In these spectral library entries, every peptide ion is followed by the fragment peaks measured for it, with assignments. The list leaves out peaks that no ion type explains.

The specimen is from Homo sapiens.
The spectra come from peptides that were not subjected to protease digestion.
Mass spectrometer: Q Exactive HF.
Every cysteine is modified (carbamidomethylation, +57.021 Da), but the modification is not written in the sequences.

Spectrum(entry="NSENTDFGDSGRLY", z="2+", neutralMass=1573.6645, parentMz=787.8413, mz_values=[120.081,136.076,174.087,182.082,184.073,202.083,216.098,313.114,314.099,331.125,508.288,595.320,710.347,767.370,914.437,1029.464,1130.514,1226.537,1227.525,1244.554,1356.575,1373.588], intensity_values=[142,288,153,72,74,298,98,153,87,161,139,513,169,993,999,788,612,81,146,769,80,247], ion=["immonium F","immonium Y","a2","y1","b2-H2O","b2","internal NT","b3-H2O","b3-NH3","b3","y4","y5","y6","y7","y8","y9","y10","y11-H2O","y11-NH3","y11","y12-NH3","y12"])
Conf.: 0.99

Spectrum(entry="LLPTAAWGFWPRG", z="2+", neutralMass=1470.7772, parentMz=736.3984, mz_values=[120.081,159.092,199.181,227.176,252.135,270.145,329.193,341.182,515.273,623.314,662.343,719.363,905.445,976.478,1047.513,1148.556,1149.559,1245.617], intensity_values=[918,222,576,203,338,278,256,378,190,290,167,999,526,197,312,289,338,274], ion=["immonium F","immonium W","a2","b2","internal PTA-H2O","internal PTA","y3","internal PTAA","y4","y11^2+","y5","y6","y7","y8","y9","y10","y10 isotope","y11"])
Conf.: 0.99

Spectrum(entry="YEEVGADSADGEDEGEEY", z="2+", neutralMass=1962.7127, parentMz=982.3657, mz_values=[136.076,159.077,182.082,187.072,241.083,245.077,259.093,265.119,293.114,298.104,302.099,311.124,316.114,358.162,422.157,431.141,479.179,493.232,521.224,649.284,764.308,851.339,904.372,1037.405], intensity_values=[220,51,294,189,52,63,93,103,999,73,77,109,145,41,337,95,50,58,61,87,80,54,41,85], ion=["immonium Y","internal SA","y1","internal AD","internal EE-H2O","internal ED","internal EE","a2","b2","internal EGE-H2O","internal DGE","y2","internal EGE","internal EEV","b3","internal GEDE","y4-H2O","a4","b4","b6","b7","b8","b9-H2O","b10"])
Conf.: 0.99

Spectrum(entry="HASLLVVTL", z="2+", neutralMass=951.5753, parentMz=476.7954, mz_values=[72.082,74.061,86.097,110.072,132.102,199.181,201.124,209.104,215.140,227.176,233.150,272.161,314.208,409.220,494.308,522.305,621.373], intensity_values=[772,300,999,157,209,224,201,143,112,81,693,69,97,101,65,527,713], ion=["immonium V","immonium T","immonium L/I","immonium H","y1","internal LL-CO","internal SL","b2","y2-H2O","internal LL","y2","internal ASL","y3-H2O","b4","a5","b5","b6"])
Conf.: 0.95